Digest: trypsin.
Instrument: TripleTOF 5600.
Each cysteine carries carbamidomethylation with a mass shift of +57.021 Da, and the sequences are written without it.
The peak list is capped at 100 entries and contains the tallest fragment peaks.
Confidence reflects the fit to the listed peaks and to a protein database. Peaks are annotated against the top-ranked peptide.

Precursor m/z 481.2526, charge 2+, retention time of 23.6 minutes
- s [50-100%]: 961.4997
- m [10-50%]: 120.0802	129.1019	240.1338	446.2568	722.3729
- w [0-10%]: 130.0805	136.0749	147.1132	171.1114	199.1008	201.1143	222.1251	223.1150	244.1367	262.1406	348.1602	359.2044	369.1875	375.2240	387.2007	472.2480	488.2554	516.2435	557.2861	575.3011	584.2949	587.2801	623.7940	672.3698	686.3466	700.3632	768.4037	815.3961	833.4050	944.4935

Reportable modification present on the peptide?
Yes, the peptide carries cyclisation to pyroglutamate on the N-terminus.

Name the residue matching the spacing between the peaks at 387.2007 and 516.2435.
Difference 129.0428, in line with glutamate (E) (residue mass 129.0426).

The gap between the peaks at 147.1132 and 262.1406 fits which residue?
Spacing 115.0274 -> aspartate (D), residue mass 115.0269.

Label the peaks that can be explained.
147.1132 = y1 | 262.1406 = y2 | 375.2240 = y3 | 446.2568 = y4 | 575.3011 = y5 | 722.3729 = y6 | 240.1338 = b2 | 387.2007 = b3 | 516.2435 = b4 | 587.2801 = b5 | 700.3632 = b6 | 815.3961 = b7 | 129.1019 = y1-H2O | 557.2861 = y5-H2O | 222.1251 = b2-H2O | 369.1875 = b3-H2O | 359.2044 = a3 | 672.3698 = a6 | 472.2480 = precursor-H2O^2 | 961.4997 = precursor | 120.0802 = Imm-F

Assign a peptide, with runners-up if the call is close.
[-17.0265]-QKFEALDK, 0.99

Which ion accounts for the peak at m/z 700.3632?
For m/z 700.3632, the assignment is b6: the first 6 residues (QKFEAL), charge 1+.

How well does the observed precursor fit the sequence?
The m/z calculates to 481.2531, so the error is -1.0 ppm.